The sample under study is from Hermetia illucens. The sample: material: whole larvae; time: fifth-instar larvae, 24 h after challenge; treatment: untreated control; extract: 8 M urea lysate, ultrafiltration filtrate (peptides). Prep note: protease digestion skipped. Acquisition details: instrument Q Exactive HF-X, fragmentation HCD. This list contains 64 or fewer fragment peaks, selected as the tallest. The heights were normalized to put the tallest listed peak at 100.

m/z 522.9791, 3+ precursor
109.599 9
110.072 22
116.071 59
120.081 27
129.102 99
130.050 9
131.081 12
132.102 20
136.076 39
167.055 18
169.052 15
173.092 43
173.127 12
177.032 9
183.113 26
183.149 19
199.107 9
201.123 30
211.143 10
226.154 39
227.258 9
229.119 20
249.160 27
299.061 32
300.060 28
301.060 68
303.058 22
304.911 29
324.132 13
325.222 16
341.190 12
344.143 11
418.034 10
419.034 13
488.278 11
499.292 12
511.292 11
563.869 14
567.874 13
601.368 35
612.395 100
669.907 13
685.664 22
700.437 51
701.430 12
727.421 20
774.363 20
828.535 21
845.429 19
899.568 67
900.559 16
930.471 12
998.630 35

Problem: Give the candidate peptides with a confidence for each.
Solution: LDDPKVAKVLRLEA
Reliability: 99%

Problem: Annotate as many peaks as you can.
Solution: a2 (201.123); b2 (229.119); int. PKV (325.222); b3 (344.143); y4 (488.278); y10²⁺ (563.869); y5 (601.368); y11²⁺ (612.395); y12²⁺ (669.907); y6 (700.437); y13²⁺ (727.421); y7 (828.535); y8 (899.568); y9 (998.630)

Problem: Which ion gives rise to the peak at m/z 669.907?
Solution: The m/z 669.907 peak is y12²⁺, meaning the last 12 residues (DPKVAKVLRLEA), charge 2+.